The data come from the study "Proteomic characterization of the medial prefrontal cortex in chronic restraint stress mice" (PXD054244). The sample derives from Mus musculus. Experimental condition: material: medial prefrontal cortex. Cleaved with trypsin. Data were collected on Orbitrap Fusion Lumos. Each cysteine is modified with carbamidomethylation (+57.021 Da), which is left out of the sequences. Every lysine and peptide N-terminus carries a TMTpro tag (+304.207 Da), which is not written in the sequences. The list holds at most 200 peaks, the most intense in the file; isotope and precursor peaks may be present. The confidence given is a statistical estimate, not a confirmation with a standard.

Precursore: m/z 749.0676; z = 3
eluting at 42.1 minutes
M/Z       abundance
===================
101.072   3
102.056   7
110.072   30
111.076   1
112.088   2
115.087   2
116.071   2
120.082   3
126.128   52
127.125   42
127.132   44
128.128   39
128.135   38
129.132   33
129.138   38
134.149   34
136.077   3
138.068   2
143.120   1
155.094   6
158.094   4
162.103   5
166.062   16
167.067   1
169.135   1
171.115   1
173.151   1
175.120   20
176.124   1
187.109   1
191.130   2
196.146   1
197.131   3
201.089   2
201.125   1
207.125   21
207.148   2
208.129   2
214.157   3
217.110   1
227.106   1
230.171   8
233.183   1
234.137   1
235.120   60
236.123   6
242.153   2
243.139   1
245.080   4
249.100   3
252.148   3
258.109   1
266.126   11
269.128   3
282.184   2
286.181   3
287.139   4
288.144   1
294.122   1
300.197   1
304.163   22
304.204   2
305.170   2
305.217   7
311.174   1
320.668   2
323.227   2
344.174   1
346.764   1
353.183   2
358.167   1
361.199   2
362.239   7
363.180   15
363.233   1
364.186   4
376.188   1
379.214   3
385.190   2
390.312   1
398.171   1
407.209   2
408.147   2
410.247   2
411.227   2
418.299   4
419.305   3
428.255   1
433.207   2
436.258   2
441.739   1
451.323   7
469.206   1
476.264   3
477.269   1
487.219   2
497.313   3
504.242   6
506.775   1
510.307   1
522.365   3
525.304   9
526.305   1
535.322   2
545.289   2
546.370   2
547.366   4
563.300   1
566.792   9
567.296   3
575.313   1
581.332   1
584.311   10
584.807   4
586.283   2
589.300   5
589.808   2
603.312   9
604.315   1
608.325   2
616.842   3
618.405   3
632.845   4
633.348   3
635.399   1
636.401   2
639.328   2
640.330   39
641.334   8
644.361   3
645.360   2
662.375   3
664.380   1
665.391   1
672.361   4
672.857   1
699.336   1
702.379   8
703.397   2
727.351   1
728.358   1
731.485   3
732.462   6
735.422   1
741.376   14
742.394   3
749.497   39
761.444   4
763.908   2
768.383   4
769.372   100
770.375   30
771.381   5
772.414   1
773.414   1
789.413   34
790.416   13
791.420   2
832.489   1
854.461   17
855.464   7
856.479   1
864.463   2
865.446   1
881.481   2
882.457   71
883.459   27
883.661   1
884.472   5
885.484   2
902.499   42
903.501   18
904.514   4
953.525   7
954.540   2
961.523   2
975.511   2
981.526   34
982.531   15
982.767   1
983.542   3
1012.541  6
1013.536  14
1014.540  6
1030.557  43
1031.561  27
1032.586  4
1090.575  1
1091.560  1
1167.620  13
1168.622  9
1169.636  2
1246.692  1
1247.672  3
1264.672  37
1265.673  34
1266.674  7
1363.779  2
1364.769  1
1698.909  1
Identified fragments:
mz,ion
175.120,y1 +R
304.163,y2 +E
433.207,y3 +E
217.110,y3²⁺
504.242,y4 +A
603.312,y5 +V
702.379,y6 +V
789.413,y7 +S
902.499,y8 +I
1030.557,y9 +Q
1167.620,y10 +H
584.311,y10²⁺
1264.672,y11 +P
632.845,y11²⁺
362.239,b1 +G
525.304,b2 +Y
640.330,b3 +D
769.372,b4 +E
882.457,b5 +L
981.526,b6 +V
608.325,b8²⁺ +PH
772.414,b11²⁺ +QIS
158.094,y1-NH3
287.139,y2-NH3
487.219,y4-NH3
586.283,y5-NH3
1012.541,y9-H2O
1013.536,y9-NH3
506.775,y9-H2O²⁺
575.313,y10-H2O²⁺
741.376,a4
854.461,a5
953.525,a6
143.120,internal VA-CO
169.135,internal VP-CO
171.115,internal VA
187.109,internal SV
197.131,internal VP
201.089,internal AE
201.125,internal IS
207.125,internal PH-CO
214.157,internal QI-CO
235.120,internal PH
242.153,internal QI
245.080,internal DE
266.126,internal HQ
363.180,internal PHQ
428.255,internal QISV
476.264,internal PHQI
563.300,internal PHQIS
101.072,imm. Q
102.056,imm. E
110.072,imm. H
112.088,imm. R-NH3
136.077,imm. Y
305.217,cleaved tag
126.128,reporter ion
127.125,reporter ion
127.132,reporter ion
128.128,reporter ion
128.135,reporter ion
129.132,reporter ion
129.138,reporter ion
134.149,reporter ion
111.076,imm. H iso1
176.124,y1 iso1
208.129,internal PH-CO iso1
236.123,internal PH iso1
288.144,y2-NH3 iso1
364.186,internal PHQ iso1
477.269,internal PHQI iso1
526.305,b2 iso1
604.315,y5 iso1
633.348,y11²⁺ iso1
641.334,b3 iso1
770.375,b4 iso1
771.381,b4 iso2
790.416,y7 iso1
791.420,y7 iso2
855.464,a5 iso1
883.459,b5 iso1
903.501,y8 iso1
982.531,b6 iso1
983.542,b6 iso2
1014.540,y9-NH3 iso1
1031.561,y9 iso1
1168.622,y10 iso1
1169.636,y10 iso2
1265.673,y11 iso1
1266.674,y11 iso2
Ranking:
* GYDELVPHQISVVAEER (very strong)
Mods: only the fixed ones
Monoisotopic mass: 2244.1711 Da
Precursor error: +4.4 ppm
Organism: Mus musculus
Order not fixed by the main ion series: none